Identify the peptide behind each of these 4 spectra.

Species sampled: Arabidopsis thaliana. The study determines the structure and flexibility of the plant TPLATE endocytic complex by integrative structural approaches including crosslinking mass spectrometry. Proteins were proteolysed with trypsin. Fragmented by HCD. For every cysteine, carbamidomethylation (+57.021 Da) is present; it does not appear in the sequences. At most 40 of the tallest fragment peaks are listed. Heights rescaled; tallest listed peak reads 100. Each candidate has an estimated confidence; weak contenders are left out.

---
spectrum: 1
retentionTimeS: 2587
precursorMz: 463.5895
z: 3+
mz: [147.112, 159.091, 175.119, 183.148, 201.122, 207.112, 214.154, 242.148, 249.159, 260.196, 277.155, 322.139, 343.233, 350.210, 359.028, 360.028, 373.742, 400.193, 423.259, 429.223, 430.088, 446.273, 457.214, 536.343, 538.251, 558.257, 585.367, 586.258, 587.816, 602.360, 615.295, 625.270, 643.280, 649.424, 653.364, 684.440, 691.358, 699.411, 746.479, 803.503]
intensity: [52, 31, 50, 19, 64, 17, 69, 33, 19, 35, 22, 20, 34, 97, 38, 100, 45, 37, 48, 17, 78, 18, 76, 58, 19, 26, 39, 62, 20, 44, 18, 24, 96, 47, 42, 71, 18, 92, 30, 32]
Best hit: RENGEGPLIYLK - 99%
Modifications: none
Matched peaks: y1 at 147.11 | y2 at 260.20 | y3 at 423.26 | y4 at 536.34 | y5 at 649.42 | y6 at 746.48 | y6++ at 373.74 | y7 at 803.50 | b3 at 400.19 | b4 at 457.21 | b5 at 586.26 | b6 at 643.28 | b6++ at 322.14 | b6-H2O at 625.27

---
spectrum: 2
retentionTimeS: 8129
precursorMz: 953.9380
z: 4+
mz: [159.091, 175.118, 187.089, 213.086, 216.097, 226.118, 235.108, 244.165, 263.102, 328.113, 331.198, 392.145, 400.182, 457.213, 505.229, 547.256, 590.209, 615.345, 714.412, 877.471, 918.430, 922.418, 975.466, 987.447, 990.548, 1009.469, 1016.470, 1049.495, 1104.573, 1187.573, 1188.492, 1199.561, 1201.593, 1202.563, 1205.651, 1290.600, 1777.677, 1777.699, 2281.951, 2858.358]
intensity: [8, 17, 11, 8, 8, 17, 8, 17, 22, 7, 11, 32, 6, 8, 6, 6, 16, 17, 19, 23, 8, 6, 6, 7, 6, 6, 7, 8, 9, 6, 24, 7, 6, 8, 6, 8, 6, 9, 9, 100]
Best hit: FDELPDDFDPSGRPGSFDDGDPQTTNLYVGNLSPK - 90%
Modifications: none
Matched peaks: y2 at 244.17 | y3 at 331.20 | y6 at 615.35 | y7 at 714.41 | y8 at 877.47 | y11 at 1205.65 | b2 at 263.10 | b3 at 392.15 | b4 at 505.23 | a2 at 235.11 | internal-PDD at 328.11 | internal-PDDFD at 590.21

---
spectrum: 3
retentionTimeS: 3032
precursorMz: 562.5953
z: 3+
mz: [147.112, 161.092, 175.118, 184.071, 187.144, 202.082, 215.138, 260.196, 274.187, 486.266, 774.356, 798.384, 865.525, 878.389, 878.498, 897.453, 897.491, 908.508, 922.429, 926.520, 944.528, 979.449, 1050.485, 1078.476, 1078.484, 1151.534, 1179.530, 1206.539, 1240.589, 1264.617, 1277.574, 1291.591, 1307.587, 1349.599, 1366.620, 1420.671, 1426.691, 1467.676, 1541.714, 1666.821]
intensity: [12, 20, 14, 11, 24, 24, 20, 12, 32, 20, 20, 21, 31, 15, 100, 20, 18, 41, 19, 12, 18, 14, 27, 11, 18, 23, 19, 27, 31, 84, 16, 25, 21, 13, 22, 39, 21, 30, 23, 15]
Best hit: GSDSVEDVVETQHQR - 90%
Modifications: none
Matched peaks: y1 at 175.12 | y6 at 798.38 | y7 at 897.45 | y10 at 1240.59 | y12 at 1426.69 | y13 at 1541.71

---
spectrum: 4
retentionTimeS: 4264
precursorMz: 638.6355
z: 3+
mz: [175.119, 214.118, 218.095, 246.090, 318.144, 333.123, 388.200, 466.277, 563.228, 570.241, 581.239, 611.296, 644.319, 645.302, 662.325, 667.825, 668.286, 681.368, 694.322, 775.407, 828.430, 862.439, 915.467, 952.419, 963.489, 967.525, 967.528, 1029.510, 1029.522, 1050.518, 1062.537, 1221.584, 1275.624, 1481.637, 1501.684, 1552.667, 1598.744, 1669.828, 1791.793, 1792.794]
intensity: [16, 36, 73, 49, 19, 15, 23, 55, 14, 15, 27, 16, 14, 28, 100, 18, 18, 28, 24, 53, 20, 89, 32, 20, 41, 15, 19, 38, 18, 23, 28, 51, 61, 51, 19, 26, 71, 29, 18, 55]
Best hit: DSLPEDVEPATAHTFER - 90%
Modifications: none
Matched peaks: y1 at 175.12 | y9 at 1029.51 | y13 at 1501.68 | y14 at 1598.74